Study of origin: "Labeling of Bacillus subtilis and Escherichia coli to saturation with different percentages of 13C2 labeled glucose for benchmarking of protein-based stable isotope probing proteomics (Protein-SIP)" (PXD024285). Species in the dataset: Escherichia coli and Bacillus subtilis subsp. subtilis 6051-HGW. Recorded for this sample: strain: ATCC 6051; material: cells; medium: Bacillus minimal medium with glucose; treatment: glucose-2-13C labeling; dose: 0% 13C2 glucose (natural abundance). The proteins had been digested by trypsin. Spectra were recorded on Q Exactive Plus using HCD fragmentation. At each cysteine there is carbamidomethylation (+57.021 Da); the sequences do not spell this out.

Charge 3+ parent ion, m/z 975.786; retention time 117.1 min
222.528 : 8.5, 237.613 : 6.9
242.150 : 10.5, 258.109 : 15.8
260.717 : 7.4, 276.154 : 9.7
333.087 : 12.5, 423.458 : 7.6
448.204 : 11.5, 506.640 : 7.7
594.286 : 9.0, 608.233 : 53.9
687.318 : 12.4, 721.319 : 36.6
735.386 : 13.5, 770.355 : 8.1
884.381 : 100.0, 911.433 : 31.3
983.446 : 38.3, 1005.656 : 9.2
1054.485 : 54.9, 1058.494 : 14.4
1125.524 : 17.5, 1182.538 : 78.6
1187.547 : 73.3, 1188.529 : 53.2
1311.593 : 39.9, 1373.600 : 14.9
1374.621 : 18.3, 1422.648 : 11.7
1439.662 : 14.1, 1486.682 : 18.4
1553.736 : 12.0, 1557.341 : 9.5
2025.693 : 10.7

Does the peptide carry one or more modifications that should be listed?
Modifications to report: none.

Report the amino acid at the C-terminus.
That is lysine (K).

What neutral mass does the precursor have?
By the relation M = (m/z − 1.00728) × 3, M is 2924.336 Da.

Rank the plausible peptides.
MLEHSAELFEWLQEGAAVYICGDEK [confident, 99%]

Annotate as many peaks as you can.
y2 at 276.154, y4 at 448.204, y5 at 608.233, y6 at 721.319, y7 at 884.381, y8 at 983.446, y9 at 1054.485, y10 at 1125.524, y11 at 1182.538, y12 at 1311.593, y13 at 1439.662, b8 at 911.433, b9 at 1058.494, b10 at 1187.547, b10^2 at 594.286, b11 at 1373.600, b11^2 at 687.318, b12 at 1486.682, y13-NH3 at 1422.648, int. LQ at 242.150, int. QE at 258.109, int. CGD at 333.087

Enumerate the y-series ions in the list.
y2, y4, y5, y6, y7, y8, y9, y10, y11, y12 and y13.

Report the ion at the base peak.
You are looking at y7 at m/z 884.381, which corresponds to the last 7 residues (YICGDEK), charge 1+.

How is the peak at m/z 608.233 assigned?
Ion: y5. m/z: 608.233. Corresponds to the last 5 residues (CGDEK), charge 1+.

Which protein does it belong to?
Sulfite reductase [NADPH] flavoprotein alpha-component (cysJ, O32214, Bacillus subtilis), residues 538 to 562.